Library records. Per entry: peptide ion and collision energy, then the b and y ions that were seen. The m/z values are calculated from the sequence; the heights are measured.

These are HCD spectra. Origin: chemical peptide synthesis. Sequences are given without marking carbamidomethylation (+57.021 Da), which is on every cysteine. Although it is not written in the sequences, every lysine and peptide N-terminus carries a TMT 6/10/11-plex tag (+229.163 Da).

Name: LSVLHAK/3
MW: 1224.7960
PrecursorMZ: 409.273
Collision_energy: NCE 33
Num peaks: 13
292.690 500 y3^2+
343.254 60 b1
349.232 30 y4^2+
376.276 330 y1
390.252 100 b5^2+
425.771 20 b6^2+
430.286 280 b2
442.282 20 y6^2+
447.313 999 y2
529.355 549 b3
584.372 190 y3
642.439 450 b4
697.456 20 y4

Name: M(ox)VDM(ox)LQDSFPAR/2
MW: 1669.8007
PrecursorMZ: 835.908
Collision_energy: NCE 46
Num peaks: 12
175.119 569 y1
246.156 30 y2
343.209 290 y3
377.206 80 b1
476.274 20 b2
490.277 200 y4
577.309 999 y5
591.301 70 b3
692.336 60 y6
738.336 20 b4
820.395 50 y7
933.479 70 y8

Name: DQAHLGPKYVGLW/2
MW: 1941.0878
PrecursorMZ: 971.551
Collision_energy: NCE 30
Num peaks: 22
205.097 20 y1
345.197 300 b1
473.256 180 b2
544.293 290 b3
653.388 360 b8^2+
681.352 480 b4
699.908 50 y10^2+
734.919 579 b9^2+
735.427 230 y11^2+
784.453 829 b10^2+
794.436 430 b5
799.456 100 y12^2+
812.964 669 b11^2+
851.457 190 b6
869.506 999 b12^2+
1091.645 170 y7
1148.667 500 y8
1261.751 190 y9
1305.768 30 b8
1398.810 100 y10
1469.847 70 y11
1597.905 50 y12